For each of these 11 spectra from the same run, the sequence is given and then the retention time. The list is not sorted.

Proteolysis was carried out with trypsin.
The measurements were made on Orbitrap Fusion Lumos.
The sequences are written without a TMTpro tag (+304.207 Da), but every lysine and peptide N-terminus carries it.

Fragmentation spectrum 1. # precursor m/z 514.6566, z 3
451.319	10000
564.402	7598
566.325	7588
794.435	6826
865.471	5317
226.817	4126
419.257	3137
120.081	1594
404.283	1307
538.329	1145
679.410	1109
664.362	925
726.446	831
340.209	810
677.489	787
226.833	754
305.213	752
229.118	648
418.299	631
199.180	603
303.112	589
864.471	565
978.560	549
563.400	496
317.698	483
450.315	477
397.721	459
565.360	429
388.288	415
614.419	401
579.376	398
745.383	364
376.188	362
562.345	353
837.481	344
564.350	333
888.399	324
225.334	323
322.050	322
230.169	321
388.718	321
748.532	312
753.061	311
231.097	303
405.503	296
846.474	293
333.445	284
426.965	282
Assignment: NFIDAIIK
Assignment confidence: 0.99
Labelled peaks:
451.319	10000 <y1>
564.402	7598 <y2>
566.325	7588 <b2>
794.435	6826 <b4>
865.471	5317 <b5>
226.817	4126 <unknown>
419.257	3137 <b1>
120.081	1594 <F immonium>
404.283	1307 <unknown>
538.329	1145 <a2>
679.410	1109 <b3>
664.362	925 <unknown>
726.446	831 <unknown>
340.209	810 <unknown>
677.489	787 <y3>
226.833	754 <unknown>
305.213	752 <cleaved tag>
229.118	648 <int ID>
418.299	631 <unknown>
199.180	603 <unknown>
303.112	589 <unknown>
864.471	565 <unknown>
978.560	549 <b6>
563.400	496 <unknown>
317.698	483 <unknown>
450.315	477 <unknown>
397.721	459 <unknown>
565.360	429 <unknown>
388.288	415 <unknown>
614.419	401 <unknown>
579.376	398 <unknown>
745.383	364 <unknown>
376.188	362 <int FID>
562.345	353 <unknown>
837.481	344 <a5>
564.350	333 <unknown>
888.399	324 <unknown>
225.334	323 <unknown>
322.050	322 <unknown>
230.169	321 <unknown>
388.718	321 <unknown>
748.532	312 <unknown>
753.061	311 <unknown>
231.097	303 <unknown>
405.503	296 <unknown>
846.474	293 <unknown>
333.445	284 <unknown>
426.965	282 <unknown>
Retention time: 85.8 min

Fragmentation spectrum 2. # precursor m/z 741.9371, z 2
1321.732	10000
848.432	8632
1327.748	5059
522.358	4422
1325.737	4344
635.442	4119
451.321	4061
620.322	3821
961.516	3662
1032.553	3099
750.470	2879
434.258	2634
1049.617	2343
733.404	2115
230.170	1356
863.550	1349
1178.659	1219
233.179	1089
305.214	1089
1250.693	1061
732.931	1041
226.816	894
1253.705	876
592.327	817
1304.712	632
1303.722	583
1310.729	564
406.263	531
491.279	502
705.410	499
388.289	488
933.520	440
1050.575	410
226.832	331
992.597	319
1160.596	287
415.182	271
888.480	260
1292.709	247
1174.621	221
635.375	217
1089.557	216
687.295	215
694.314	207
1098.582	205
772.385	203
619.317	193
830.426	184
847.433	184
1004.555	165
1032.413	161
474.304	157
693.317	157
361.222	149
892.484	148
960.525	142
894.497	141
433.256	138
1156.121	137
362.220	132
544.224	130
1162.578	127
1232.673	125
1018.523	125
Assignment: EGEIDIAK
Assignment confidence: 0.99
Labelled peaks:
1321.732	10000 <unknown>
848.432	8632 <b5>
1327.748	5059 <unknown>
522.358	4422 <y2>
1325.737	4344 <unknown>
635.442	4119 <y3>
451.321	4061 <y1>
620.322	3821 <b3>
961.516	3662 <b6>
1032.553	3099 <b7>
750.470	2879 <y4>
434.258	2634 <b1>
1049.617	2343 <y7>
733.404	2115 <b4>
230.170	1356 <unknown>
863.550	1349 <y5>
1178.659	1219 <unknown>
233.179	1089 <unknown>
305.214	1089 <cleaved tag>
1250.693	1061 <unknown>
732.931	1041 <p-H2O++>
226.816	894 <unknown>
1253.705	876 <unknown>
592.327	817 <a3>
1304.712	632 <unknown>
1303.722	583 <unknown>
1310.729	564 <unknown>
406.263	531 <a1>
491.279	502 <b2>
705.410	499 <a4>
388.289	488 <unknown>
933.520	440 <a6>
1050.575	410 <unknown>
226.832	331 <unknown>
992.597	319 <y6>
1160.596	287 <unknown>
415.182	271 <int GEID>
888.480	260 <unknown>
1292.709	247 <unknown>
1174.621	221 <unknown>
635.375	217 <unknown>
1089.557	216 <unknown>
687.295	215 <unknown>
694.314	207 <unknown>
1098.582	205 <unknown>
772.385	203 <unknown>
619.317	193 <unknown>
830.426	184 <b5-H2O>
847.433	184 <unknown>
1004.555	165 <a7>
1032.413	161 <unknown>
474.304	157 <unknown>
693.317	157 <unknown>
361.222	149 <unknown>
892.484	148 <unknown>
960.525	142 <unknown>
894.497	141 <unknown>
433.256	138 <unknown>
1156.121	137 <unknown>
362.220	132 <unknown>
544.224	130 <unknown>
1162.578	127 <unknown>
1232.673	125 <unknown>
1018.523	125 <unknown>
Retention time: 57.6 min

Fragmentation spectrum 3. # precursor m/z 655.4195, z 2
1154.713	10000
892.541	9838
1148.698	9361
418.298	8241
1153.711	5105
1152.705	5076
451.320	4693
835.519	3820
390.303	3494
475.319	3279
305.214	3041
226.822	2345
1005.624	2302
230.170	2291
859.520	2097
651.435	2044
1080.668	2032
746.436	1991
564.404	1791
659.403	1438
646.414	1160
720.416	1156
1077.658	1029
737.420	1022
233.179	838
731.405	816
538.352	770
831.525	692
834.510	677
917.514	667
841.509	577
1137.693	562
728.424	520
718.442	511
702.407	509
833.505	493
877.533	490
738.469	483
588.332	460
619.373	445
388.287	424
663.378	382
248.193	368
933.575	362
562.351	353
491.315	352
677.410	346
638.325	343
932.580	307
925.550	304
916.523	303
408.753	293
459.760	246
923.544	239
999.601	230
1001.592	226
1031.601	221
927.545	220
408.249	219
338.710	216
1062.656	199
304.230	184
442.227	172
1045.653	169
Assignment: LGPSSLK
Assignment confidence: 0.99
Labelled peaks:
1154.713	10000 <unknown>
892.541	9838 <y6>
1148.698	9361 <unknown>
418.298	8241 <b1>
1153.711	5105 <unknown>
1152.705	5076 <unknown>
451.320	4693 <y1>
835.519	3820 <y5>
390.303	3494 <a1>
475.319	3279 <b2>
305.214	3041 <cleaved tag>
226.822	2345 <unknown>
1005.624	2302 <unknown>
230.170	2291 <unknown>
859.520	2097 <b6>
651.435	2044 <y3>
1080.668	2032 <unknown>
746.436	1991 <b5>
564.404	1791 <y2>
659.403	1438 <b4>
646.414	1160 <p-H2O++>
720.416	1156 <unknown>
1077.658	1029 <unknown>
737.420	1022 <unknown>
233.179	838 <unknown>
731.405	816 <unknown>
538.352	770 <unknown>
831.525	692 <a6>
834.510	677 <unknown>
917.514	667 <unknown>
841.509	577 <b6-H2O>
1137.693	562 <unknown>
728.424	520 <b5-H2O>
718.442	511 <a5>
702.407	509 <unknown>
833.505	493 <unknown>
877.533	490 <unknown>
738.469	483 <y4>
588.332	460 <unknown>
619.373	445 <unknown>
388.287	424 <unknown>
663.378	382 <unknown>
248.193	368 <unknown>
933.575	362 <unknown>
562.351	353 <unknown>
491.315	352 <unknown>
677.410	346 <unknown>
638.325	343 <unknown>
932.580	307 <unknown>
925.550	304 <unknown>
916.523	303 <unknown>
408.753	293 <unknown>
459.760	246 <unknown>
923.544	239 <unknown>
999.601	230 <unknown>
1001.592	226 <unknown>
1031.601	221 <unknown>
927.545	220 <unknown>
408.249	219 <unknown>
338.710	216 <unknown>
1062.656	199 <unknown>
304.230	184 <unknown>
442.227	172 <unknown>
1045.653	169 <unknown>
Likely also present: SVAGTIVLGAGGHSK, charge 3, m/z 654.73; its peaks: b2 491.315, y2 538.352, b3 562.351, b4 619.373, b5 720.416, b6 833.505, y7 917.514, b8 1045.653
Retention time: 59.5 min

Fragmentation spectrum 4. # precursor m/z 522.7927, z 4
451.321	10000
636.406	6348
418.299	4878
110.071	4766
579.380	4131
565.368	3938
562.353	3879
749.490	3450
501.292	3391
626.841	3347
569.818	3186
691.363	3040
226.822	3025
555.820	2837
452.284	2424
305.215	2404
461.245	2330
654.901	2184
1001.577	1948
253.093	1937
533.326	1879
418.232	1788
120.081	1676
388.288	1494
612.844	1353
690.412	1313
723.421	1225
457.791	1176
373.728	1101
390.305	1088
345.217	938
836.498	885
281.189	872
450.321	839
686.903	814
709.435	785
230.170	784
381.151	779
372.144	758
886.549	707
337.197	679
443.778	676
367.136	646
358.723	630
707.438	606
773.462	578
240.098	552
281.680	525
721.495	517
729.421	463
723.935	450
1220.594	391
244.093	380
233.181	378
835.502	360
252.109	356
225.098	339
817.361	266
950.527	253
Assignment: LFALHDHNEQQK
Assignment confidence: 0.99
Labelled peaks:
451.321	10000 <y1>
636.406	6348 <b3>
418.299	4878 <b1>
110.071	4766 <H immonium>
579.380	4131 <y2>
565.368	3938 <b2>
562.353	3879 <y2-NH3>
749.490	3450 <b4>
501.292	3391 <b6++>
626.841	3347 <b8++>
569.818	3186 <b7++>
691.363	3040 <b9++>
226.822	3025 <unknown>
555.820	2837 <unknown>
452.284	2424 <unknown>
305.215	2404 <cleaved tag>
461.245	2330 <b9+++>
654.901	2184 <unknown>
1001.577	1948 <b6>
253.093	1937 <int HD>
533.326	1879 <unknown>
418.232	1788 <b8+++>
120.081	1676 <F immonium>
388.288	1494 <unknown>
612.844	1353 <unknown>
690.412	1313 <y3-NH3>
723.421	1225 <unknown>
457.791	1176 <unknown>
373.728	1101 <unknown>
390.305	1088 <a1>
345.217	938 <unknown>
836.498	885 <unknown>
281.189	872 <unknown>
450.321	839 <unknown>
686.903	814 <unknown>
709.435	785 <unknown>
230.170	784 <unknown>
381.151	779 <int HNE>
372.144	758 <unknown>
886.549	707 <b5>
337.197	679 <unknown>
443.778	676 <b5++>
367.136	646 <int DHN>
358.723	630 <unknown>
707.438	606 <y3>
773.462	578 <unknown>
240.098	552 <unknown>
281.680	525 <y2-NH3++>
721.495	517 <a4>
729.421	463 <unknown>
723.935	450 <unknown>
1220.594	391 <unknown>
244.093	380 <int NE>
233.181	378 <unknown>
835.502	360 <unknown>
252.109	356 <int HN>
225.098	339 <int HD-CO>
817.361	266 <unknown>
950.527	253 <y5>
Retention time: 54.0 min

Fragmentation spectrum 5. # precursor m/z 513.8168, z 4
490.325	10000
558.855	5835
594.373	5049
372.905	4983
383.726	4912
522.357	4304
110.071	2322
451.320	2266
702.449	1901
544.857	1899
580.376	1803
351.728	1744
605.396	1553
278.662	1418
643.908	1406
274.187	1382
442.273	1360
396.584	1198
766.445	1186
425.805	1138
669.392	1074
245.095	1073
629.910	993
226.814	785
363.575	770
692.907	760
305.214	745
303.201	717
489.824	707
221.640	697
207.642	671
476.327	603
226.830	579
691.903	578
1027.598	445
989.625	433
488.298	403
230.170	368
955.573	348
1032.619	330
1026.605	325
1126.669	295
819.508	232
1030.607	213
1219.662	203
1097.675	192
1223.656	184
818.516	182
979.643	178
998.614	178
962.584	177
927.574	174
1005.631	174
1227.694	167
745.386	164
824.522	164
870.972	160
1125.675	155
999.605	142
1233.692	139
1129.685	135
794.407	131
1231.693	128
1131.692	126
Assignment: KLEHAVPM[+15.9949]AK
Assignment confidence: 0.99
Labelled peaks:
490.325	10000 <b3++>
558.855	5835 <b4++>
594.373	5049 <b5++>
372.905	4983 <b4+++>
383.726	4912 <y4++>
522.357	4304 <y2>
110.071	2322 <H immonium>
451.320	2266 <y1>
702.449	1901 <y4-CH4SO>
544.857	1899 <unknown>
580.376	1803 <unknown>
351.728	1744 <y4-CH4SO++>
605.396	1553 <y3-CH4SO>
278.662	1418 <unknown>
643.908	1406 <b6++>
274.187	1382 <unknown>
442.273	1360 <unknown>
396.584	1198 <b5+++>
766.445	1186 <y4>
425.805	1138 <b2++>
669.392	1074 <y3>
245.095	1073 <int PM[+15.9949]>
629.910	993 <unknown>
226.814	785 <unknown>
363.575	770 <unknown>
692.907	760 <unknown>
305.214	745 <cleaved tag>
303.201	717 <unknown>
489.824	707 <unknown>
221.640	697 <unknown>
207.642	671 <unknown>
476.327	603 <unknown>
226.830	579 <unknown>
691.903	578 <unknown>
1027.598	445 <unknown>
989.625	433 <unknown>
488.298	403 <unknown>
230.170	368 <unknown>
955.573	348 <unknown>
1032.619	330 <unknown>
1026.605	325 <unknown>
1126.669	295 <unknown>
819.508	232 <unknown>
1030.607	213 <unknown>
1219.662	203 <unknown>
1097.675	192 <unknown>
1223.656	184 <unknown>
818.516	182 <unknown>
979.643	178 <b3>
998.614	178 <unknown>
962.584	177 <unknown>
927.574	174 <unknown>
1005.631	174 <unknown>
1227.694	167 <unknown>
745.386	164 <unknown>
824.522	164 <unknown>
870.972	160 <unknown>
1125.675	155 <unknown>
999.605	142 <unknown>
1233.692	139 <unknown>
1129.685	135 <unknown>
794.407	131 <unknown>
1231.693	128 <unknown>
1131.692	126 <unknown>
Retention time: 48.1 min

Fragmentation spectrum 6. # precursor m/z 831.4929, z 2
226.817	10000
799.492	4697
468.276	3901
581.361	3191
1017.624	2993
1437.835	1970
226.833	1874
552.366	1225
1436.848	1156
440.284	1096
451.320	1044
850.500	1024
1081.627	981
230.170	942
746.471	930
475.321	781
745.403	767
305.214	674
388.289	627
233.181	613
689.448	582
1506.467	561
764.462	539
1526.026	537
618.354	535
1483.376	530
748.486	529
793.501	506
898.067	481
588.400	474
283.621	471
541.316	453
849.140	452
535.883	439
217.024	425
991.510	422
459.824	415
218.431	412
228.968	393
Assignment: YLPTAM[+15.9949]LTK
Assignment confidence: 0.99
Labelled peaks:
226.817	10000 <unknown>
799.492	4697 <p-CH4SO++>
468.276	3901 <b1>
581.361	3191 <b2>
1017.624	2993 <y7-CH4SO>
1437.835	1970 <unknown>
226.833	1874 <unknown>
552.366	1225 <y2>
1436.848	1156 <unknown>
440.284	1096 <a1>
451.320	1044 <y1>
850.500	1024 <b5>
1081.627	981 <y7>
230.170	942 <unknown>
746.471	930 <unknown>
475.321	781 <unknown>
745.403	767 <unknown>
305.214	674 <cleaved tag>
388.289	627 <unknown>
233.181	613 <unknown>
689.448	582 <unknown>
1506.467	561 <unknown>
764.462	539 <unknown>
1526.026	537 <unknown>
618.354	535 <unknown>
1483.376	530 <unknown>
748.486	529 <y4-CH4SO>
793.501	506 <unknown>
898.067	481 <unknown>
588.400	474 <unknown>
283.621	471 <unknown>
541.316	453 <y7++>
849.140	452 <unknown>
535.883	439 <unknown>
217.024	425 <unknown>
991.510	422 <unknown>
459.824	415 <unknown>
218.431	412 <unknown>
228.968	393 <unknown>
Retention time: 69.2 min

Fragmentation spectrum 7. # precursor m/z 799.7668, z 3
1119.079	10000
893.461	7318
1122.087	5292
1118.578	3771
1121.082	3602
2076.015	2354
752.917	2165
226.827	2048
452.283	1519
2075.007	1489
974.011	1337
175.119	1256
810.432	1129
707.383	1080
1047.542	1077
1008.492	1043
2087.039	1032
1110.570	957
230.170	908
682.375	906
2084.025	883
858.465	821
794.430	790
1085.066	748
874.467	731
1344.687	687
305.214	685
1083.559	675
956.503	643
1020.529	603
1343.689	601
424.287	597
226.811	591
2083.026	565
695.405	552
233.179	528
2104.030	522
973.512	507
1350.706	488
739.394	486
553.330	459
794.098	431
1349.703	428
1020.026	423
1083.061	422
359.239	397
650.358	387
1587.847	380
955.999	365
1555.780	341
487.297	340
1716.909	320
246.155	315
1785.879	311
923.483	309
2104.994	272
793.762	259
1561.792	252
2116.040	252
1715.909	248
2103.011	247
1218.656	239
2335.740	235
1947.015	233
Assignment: FTEGAFKDWGYQLAR
Assignment confidence: 0.99
Labelled peaks:
1119.079	10000 <unknown>
893.461	7318 <y7>
1122.087	5292 <unknown>
1118.578	3771 <unknown>
1121.082	3602 <unknown>
2076.015	2354 <unknown>
752.917	2165 <b8++>
226.827	2048 <unknown>
452.283	1519 <b1>
2075.007	1489 <unknown>
974.011	1337 <unknown>
175.119	1256 <y1>
810.432	1129 <b5>
707.383	1080 <y6>
1047.542	1077 <unknown>
1008.492	1043 <y8>
2087.039	1032 <unknown>
1110.570	957 <unknown>
230.170	908 <unknown>
682.375	906 <b3>
2084.025	883 <unknown>
858.465	821 <y12++>
794.430	790 <y10++>
1085.066	748 <unknown>
874.467	731 <b10++>
1344.687	687 <unknown>
305.214	685 <cleaved tag>
1083.559	675 <unknown>
956.503	643 <b11++ M+1>
1020.529	603 <b12++ M+1>
1343.689	601 <unknown>
424.287	597 <a1>
226.811	591 <unknown>
2083.026	565 <unknown>
695.405	552 <b7++>
233.179	528 <unknown>
2104.030	522 <unknown>
973.512	507 <y14++>
1350.706	488 <unknown>
739.394	486 <b4>
553.330	459 <b2>
794.098	431 <p-NH3+++>
1349.703	428 <unknown>
1020.026	423 <b12++>
1083.061	422 <unknown>
359.239	397 <y3>
650.358	387 <y5>
1587.847	380 <y10>
955.999	365 <b11++>
1555.780	341 <unknown>
487.297	340 <y4>
1716.909	320 <y12 M+1>
246.155	315 <y2>
1785.879	311 <unknown>
923.483	309 <unknown>
2104.994	272 <unknown>
793.762	259 <p-H2O+++>
1561.792	252 <unknown>
2116.040	252 <unknown>
1715.909	248 <y12>
2103.011	247 <unknown>
1218.656	239 <unknown>
2335.740	235 <unknown>
1947.015	233 <unknown>
Retention time: 82.0 min

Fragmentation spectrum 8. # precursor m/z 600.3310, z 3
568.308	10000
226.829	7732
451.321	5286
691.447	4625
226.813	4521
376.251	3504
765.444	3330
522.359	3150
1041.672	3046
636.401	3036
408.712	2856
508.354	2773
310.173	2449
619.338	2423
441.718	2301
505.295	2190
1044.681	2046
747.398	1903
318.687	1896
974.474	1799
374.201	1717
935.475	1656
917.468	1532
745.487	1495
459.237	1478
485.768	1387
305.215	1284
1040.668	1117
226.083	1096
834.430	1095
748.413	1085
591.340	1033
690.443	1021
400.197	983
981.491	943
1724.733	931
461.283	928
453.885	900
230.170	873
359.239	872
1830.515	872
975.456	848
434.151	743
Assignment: AENQSTVENAK
Assignment confidence: 0.99
Labelled peaks:
568.308	10000 <unknown>
226.829	7732 <unknown>
451.321	5286 <y1>
691.447	4625 <unknown>
226.813	4521 <unknown>
376.251	3504 <b1>
765.444	3330 <y4>
522.359	3150 <y2>
1041.672	3046 <unknown>
636.401	3036 <y3>
408.712	2856 <unknown>
508.354	2773 <unknown>
310.173	2449 <unknown>
619.338	2423 <b3>
441.718	2301 <unknown>
505.295	2190 <b2>
1044.681	2046 <unknown>
747.398	1903 <b4>
318.687	1896 <unknown>
974.474	1799 <unknown>
374.201	1717 <unknown>
935.475	1656 <b6>
917.468	1532 <b6-H2O>
745.487	1495 <unknown>
459.237	1478 <unknown>
485.768	1387 <unknown>
305.215	1284 <cleaved tag>
1040.668	1117 <unknown>
226.083	1096 <unknown>
834.430	1095 <b5>
748.413	1085 <y4-NH3>
591.340	1033 <a3>
690.443	1021 <unknown>
400.197	983 <unknown>
981.491	943 <unknown>
1724.733	931 <unknown>
461.283	928 <unknown>
453.885	900 <unknown>
230.170	873 <unknown>
359.239	872 <unknown>
1830.515	872 <unknown>
975.456	848 <unknown>
434.151	743 <unknown>
Retention time: 38.1 min

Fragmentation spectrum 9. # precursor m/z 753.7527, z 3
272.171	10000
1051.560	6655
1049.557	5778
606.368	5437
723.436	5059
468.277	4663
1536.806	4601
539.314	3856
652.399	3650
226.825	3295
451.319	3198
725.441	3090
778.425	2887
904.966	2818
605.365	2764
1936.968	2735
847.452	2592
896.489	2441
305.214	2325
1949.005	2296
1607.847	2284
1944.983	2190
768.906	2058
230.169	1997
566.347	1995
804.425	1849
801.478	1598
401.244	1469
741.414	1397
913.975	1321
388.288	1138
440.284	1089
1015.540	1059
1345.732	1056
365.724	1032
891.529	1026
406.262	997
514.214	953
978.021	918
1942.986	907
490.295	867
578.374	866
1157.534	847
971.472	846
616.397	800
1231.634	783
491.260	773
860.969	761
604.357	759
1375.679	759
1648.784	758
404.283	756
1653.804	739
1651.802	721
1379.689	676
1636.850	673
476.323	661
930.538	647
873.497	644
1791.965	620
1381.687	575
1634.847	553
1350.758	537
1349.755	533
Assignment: YAIAPAFTWRPDDK
Assignment confidence: 0.99
Labelled peaks:
272.171	10000 <unknown>
1051.560	6655 <unknown>
1049.557	5778 <unknown>
606.368	5437 <unknown>
723.436	5059 <b4>
468.277	4663 <b1>
1536.806	4601 <y10>
539.314	3856 <b2>
652.399	3650 <b3>
226.825	3295 <unknown>
451.319	3198 <y1>
725.441	3090 <unknown>
778.425	2887 <y4>
904.966	2818 <b13++>
605.365	2764 <unknown>
1936.968	2735 <unknown>
847.452	2592 <b12++>
896.489	2441 <y13++>
305.214	2325 <cleaved tag>
1949.005	2296 <unknown>
1607.847	2284 <y11>
1944.983	2190 <unknown>
768.906	2058 <y10++>
230.169	1997 <unknown>
566.347	1995 <y2>
804.425	1849 <y11++>
801.478	1598 <unknown>
401.244	1469 <unknown>
741.414	1397 <b10++>
913.975	1321 <unknown>
388.288	1138 <unknown>
440.284	1089 <a1>
1015.540	1059 <unknown>
1345.732	1056 <unknown>
365.724	1032 <unknown>
891.529	1026 <b6>
406.262	997 <unknown>
514.214	953 <unknown>
978.021	918 <unknown>
1942.986	907 <unknown>
490.295	867 <unknown>
578.374	866 <unknown>
1157.534	847 <unknown>
971.472	846 <unknown>
616.397	800 <unknown>
1231.634	783 <unknown>
491.260	773 <unknown>
860.969	761 <y12++>
604.357	759 <unknown>
1375.679	759 <unknown>
1648.784	758 <unknown>
404.283	756 <unknown>
1653.804	739 <unknown>
1651.802	721 <unknown>
1379.689	676 <unknown>
1636.850	673 <unknown>
476.323	661 <unknown>
930.538	647 <unknown>
873.497	644 <unknown>
1791.965	620 <y13>
1381.687	575 <unknown>
1634.847	553 <unknown>
1350.758	537 <unknown>
1349.755	533 <unknown>
Retention time: 78.4 min

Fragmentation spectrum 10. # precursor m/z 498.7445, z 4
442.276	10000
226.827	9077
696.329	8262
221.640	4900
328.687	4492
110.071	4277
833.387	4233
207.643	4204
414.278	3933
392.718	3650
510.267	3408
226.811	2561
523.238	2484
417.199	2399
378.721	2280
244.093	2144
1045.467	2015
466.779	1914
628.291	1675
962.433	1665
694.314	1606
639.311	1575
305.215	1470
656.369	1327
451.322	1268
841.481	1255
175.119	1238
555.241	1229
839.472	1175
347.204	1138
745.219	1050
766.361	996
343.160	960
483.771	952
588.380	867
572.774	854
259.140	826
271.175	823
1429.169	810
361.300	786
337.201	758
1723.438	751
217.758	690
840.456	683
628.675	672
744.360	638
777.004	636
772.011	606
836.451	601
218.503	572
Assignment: HVDQVM[+15.9949]EHGEYATR
Assignment confidence: 0.99
Labelled peaks:
442.276	10000 <b1>
226.827	9077 <unknown>
696.329	8262 <y6>
221.640	4900 <b1++>
328.687	4492 <b3++>
110.071	4277 <H immonium>
833.387	4233 <y7>
207.643	4204 <unknown>
414.278	3933 <a1>
392.718	3650 <b4++>
510.267	3408 <y4>
226.811	2561 <unknown>
523.238	2484 <y9-CH4SO++>
417.199	2399 <y7++>
378.721	2280 <unknown>
244.093	2144 <int DQ>
1045.467	2015 <y9-CH4SO>
466.779	1914 <unknown>
628.291	1675 <unknown>
962.433	1665 <y8>
694.314	1606 <unknown>
639.311	1575 <y5>
305.215	1470 <cleaved tag>
656.369	1327 <b3>
451.322	1268 <unknown>
841.481	1255 <unknown>
175.119	1238 <y1>
555.241	1229 <y9++>
839.472	1175 <unknown>
347.204	1138 <y3>
745.219	1050 <unknown>
766.361	996 <unknown>
343.160	960 <int VDQ>
483.771	952 <unknown>
588.380	867 <unknown>
572.774	854 <unknown>
259.140	826 <y2-NH3>
271.175	823 <b2++>
1429.169	810 <unknown>
361.300	786 <unknown>
337.201	758 <unknown>
1723.438	751 <unknown>
217.758	690 <unknown>
840.456	683 <unknown>
628.675	672 <unknown>
744.360	638 <unknown>
777.004	636 <unknown>
772.011	606 <unknown>
836.451	601 <unknown>
218.503	572 <unknown>
Retention time: 30.7 min

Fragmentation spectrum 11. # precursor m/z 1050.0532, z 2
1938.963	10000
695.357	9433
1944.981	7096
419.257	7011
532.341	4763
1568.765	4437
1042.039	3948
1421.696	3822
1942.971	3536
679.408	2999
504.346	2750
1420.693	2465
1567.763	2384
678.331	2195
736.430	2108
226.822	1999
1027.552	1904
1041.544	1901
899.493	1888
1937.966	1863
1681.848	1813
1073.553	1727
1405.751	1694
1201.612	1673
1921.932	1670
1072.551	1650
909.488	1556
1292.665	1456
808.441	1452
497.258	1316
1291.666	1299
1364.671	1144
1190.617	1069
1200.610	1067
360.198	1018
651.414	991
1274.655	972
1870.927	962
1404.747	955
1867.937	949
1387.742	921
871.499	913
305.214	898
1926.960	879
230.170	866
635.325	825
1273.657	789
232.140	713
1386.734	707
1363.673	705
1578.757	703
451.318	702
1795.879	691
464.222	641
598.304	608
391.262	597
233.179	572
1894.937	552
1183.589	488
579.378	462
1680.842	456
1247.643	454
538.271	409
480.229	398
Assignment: NIFGYQYTIPTHQGR
Assignment confidence: 0.99
Labelled peaks:
1938.963	10000 <unknown>
695.357	9433 <y6>
1944.981	7096 <unknown>
419.257	7011 <b1>
532.341	4763 <b2>
1568.765	4437 <y13 M+1>
1042.039	3948 <p-NH3++ M+1>
1421.696	3822 <y12 M+1>
1942.971	3536 <unknown>
679.408	2999 <b3>
504.346	2750 <a2>
1420.693	2465 <y12>
1567.763	2384 <y13>
678.331	2195 <y6-NH3>
736.430	2108 <b4>
226.822	1999 <unknown>
1027.552	1904 <b6>
1041.544	1901 <p-NH3++>
899.493	1888 <b5>
1937.966	1863 <unknown>
1681.848	1813 <unknown>
1073.553	1727 <y9 M+1>
1405.751	1694 <unknown>
1201.612	1673 <unknown>
1921.932	1670 <unknown>
1072.551	1650 <y9>
909.488	1556 <y8>
1292.665	1456 <b8 M+1>
808.441	1452 <y7>
497.258	1316 <y4>
1291.666	1299 <b8>
1364.671	1144 <y11 M+1>
1190.617	1069 <b7>
1200.610	1067 <y10>
360.198	1018 <y3>
651.414	991 <a3>
1274.655	972 <b8-H2O M+1>
1870.927	962 <unknown>
1404.747	955 <b9>
1867.937	949 <unknown>
1387.742	921 <b9-H2O M+1>
871.499	913 <a5>
305.214	898 <cleaved tag>
1926.960	879 <unknown>
230.170	866 <unknown>
635.325	825 <unknown>
1273.657	789 <b8-H2O>
232.140	713 <y2>
1386.734	707 <b9-H2O>
1363.673	705 <y11>
1578.757	703 <unknown>
451.318	702 <unknown>
1795.879	691 <unknown>
464.222	641 <int PTHQ>
598.304	608 <y5>
391.262	597 <a1>
233.179	572 <unknown>
1894.937	552 <unknown>
1183.589	488 <y10-NH3>
579.378	462 <unknown>
1680.842	456 <y14>
1247.643	454 <unknown>
538.271	409 <unknown>
480.229	398 <y4-NH3>
Retention time: 68.8 min